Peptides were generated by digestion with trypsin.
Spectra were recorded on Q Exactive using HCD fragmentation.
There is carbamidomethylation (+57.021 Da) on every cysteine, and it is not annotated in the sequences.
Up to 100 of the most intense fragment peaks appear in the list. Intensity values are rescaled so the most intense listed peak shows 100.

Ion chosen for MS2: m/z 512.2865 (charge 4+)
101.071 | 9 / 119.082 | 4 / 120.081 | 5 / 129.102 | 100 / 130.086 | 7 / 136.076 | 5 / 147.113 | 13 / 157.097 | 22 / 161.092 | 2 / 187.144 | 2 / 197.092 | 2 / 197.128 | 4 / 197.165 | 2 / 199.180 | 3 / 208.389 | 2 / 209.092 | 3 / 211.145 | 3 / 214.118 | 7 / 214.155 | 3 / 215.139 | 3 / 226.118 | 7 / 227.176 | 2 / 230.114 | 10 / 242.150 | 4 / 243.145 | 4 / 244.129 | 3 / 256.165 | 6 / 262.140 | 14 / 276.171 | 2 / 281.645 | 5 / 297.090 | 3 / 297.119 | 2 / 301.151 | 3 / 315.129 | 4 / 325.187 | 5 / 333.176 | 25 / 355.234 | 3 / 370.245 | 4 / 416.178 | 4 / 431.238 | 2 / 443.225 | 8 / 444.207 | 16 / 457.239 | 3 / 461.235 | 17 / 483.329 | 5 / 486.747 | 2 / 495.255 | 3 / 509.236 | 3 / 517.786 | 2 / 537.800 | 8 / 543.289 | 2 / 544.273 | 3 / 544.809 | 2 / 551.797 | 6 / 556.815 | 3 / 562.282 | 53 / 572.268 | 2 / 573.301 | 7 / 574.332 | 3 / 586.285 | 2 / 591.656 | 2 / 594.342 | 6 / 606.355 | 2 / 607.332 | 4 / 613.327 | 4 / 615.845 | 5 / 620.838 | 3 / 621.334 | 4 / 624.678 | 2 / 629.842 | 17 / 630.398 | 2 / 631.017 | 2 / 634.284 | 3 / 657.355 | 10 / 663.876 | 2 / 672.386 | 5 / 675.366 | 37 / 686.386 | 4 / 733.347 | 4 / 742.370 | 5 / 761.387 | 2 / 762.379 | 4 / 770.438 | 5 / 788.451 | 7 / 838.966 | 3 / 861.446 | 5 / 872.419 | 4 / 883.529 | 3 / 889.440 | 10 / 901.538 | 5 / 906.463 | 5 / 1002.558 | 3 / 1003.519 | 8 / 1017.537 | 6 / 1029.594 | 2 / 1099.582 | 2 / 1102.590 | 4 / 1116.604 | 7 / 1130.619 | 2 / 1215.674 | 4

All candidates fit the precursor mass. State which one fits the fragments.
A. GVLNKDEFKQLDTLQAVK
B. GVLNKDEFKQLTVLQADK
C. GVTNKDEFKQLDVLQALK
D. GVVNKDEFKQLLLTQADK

Candidate D: GVVNKDEFKQLLLTQADK.

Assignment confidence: very strong, 99%
Explained peaks:
101.071	imm. Q
120.081	imm. F
129.102	a2
130.086	y1-NH3
147.113	y1
157.097	b2
187.144	internal-LT-CO
197.128	internal-LT-H2O
199.180	internal-LL-CO
214.118	internal-VN
214.155	internal-QL-CO
215.139	internal-LT
227.176	internal-LL
230.114	internal-TQ
242.150	internal-QL
243.145	internal-NK
244.129	y2-H2O
256.165	b3
262.140	y2
276.171	internal-FK
281.645	y5++
301.151	internal-TQA
315.129	internal-QAD
333.176	y3
355.234	internal-QLL
370.245	internal-KQL
416.178	internal-TQAD
443.225	y4-H2O
444.207	y4-NH3
457.239	internal-VNKD
461.235	y4
483.329	internal-KQLL
544.273	y5-H2O
562.282	y5
573.301	b10++
613.327	b6
620.838	b11-H2O++
621.334	b11-NH3++
629.842	b11++
657.355	y6-H2O
675.366	y6
686.386	b12++
742.370	b7
770.438	y7-H2O
788.451	y7
838.966	y14++
861.446	a8
872.419	b8-NH3
883.529	y8-H2O
889.440	b8
901.538	y8
1017.537	b9
1029.594	y9